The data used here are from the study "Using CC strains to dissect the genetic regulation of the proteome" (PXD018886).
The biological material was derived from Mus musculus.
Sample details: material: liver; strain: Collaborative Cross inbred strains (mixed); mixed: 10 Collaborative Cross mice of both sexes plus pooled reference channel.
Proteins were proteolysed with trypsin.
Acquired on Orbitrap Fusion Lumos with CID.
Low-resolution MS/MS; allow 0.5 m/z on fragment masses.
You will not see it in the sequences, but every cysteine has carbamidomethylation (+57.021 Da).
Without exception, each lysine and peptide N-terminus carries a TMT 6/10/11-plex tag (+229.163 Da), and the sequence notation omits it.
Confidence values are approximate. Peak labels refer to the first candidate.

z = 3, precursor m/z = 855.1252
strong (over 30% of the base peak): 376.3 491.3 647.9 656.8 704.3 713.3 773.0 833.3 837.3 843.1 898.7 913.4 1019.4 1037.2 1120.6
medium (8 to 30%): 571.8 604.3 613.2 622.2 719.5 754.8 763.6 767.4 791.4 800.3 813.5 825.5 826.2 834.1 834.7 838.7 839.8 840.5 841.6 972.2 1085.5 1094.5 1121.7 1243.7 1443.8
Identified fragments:
376.3	y(1)
491.3	y(2)
604.3	y(3)
719.5	y(4)
833.3	y(5)
1019.4	y(6)
1120.6	y(7)
826.2	y(13)^2
800.3	b(5)
913.4	b(6)
1085.5	b(8)
571.8	b(9)^2
1243.7	b(10)
622.2	b(10)^2
1443.8	b(12)
773.0	b(13)^2
1037.2	b(17)^2
613.2	b(10)-H2O^2
656.8	b(11)-H2O^2
713.3	b(12)-H2O^2
834.1	y(5) 13C
1121.7	y(7) 13C
Rank 1: EIQSLLGDGTSITWNDLDK
Match confidence: 99%
Mods: only the fixed ones
Chemical formula: C107[13C]8H185N25[15N]2O38
Calculated monoisotopic mass: 2562.3583 Da
Share of listed intensity explained: 60%
Bonds covered: 12 of 18
Source protein: Cytochrome P450 4A12A (Cyp4a12a, Q91WL5)
Organism: Mus musculus